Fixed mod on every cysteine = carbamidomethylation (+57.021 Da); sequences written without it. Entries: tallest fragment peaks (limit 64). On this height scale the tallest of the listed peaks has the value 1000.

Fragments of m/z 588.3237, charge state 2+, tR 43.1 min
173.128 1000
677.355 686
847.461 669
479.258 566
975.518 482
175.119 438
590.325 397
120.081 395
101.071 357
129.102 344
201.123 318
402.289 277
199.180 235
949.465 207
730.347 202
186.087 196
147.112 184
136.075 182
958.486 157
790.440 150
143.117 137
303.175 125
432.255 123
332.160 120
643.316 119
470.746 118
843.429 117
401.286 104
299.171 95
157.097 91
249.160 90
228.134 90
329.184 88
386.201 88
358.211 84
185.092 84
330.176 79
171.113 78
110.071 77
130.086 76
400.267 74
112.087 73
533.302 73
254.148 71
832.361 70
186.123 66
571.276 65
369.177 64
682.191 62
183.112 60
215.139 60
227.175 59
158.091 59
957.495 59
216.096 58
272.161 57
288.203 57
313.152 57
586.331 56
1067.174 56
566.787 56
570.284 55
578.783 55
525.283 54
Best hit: TVQGLSGTGSLR, 0.99
PTMs: none
Explained intensity: 62%
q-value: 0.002
Observed mass: 1174.633 Da
Ions assigned:
y1 175.119
y2 288.203
y4 432.255
y5 533.302
y6 590.325
y7 677.355
y8 790.440
y9 847.461
y10 975.518
b2 201.123
b3 329.184
b4 386.201
y1-NH3 158.091
y3-NH3 358.211
y7-H2O(2+) 330.176
y10-NH3 958.486
y10-H2O(2+) 479.258
b2-H2O 183.112
b4-NH3 369.177
a2 173.128
int GL-CO 143.117
int GL 171.113
int QG 186.087
int GTG 216.096
int VQ 228.134
int QGL 299.171
Imm-Q 101.071
Imm-R-NH3 112.087

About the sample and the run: Source organism: Marchantia polymorpha. Sample details: run type: fraction series; material: thallus with rhizoids; pooled conditions: Tak-1, Tak-2, Mpfer-1, Mpmri-1; extract: strong cation exchange fractionation; fraction: SCX fraction 7. The proteins had been digested by trypsin. Instrument = Q Exactive Plus; fragmentation = HCD.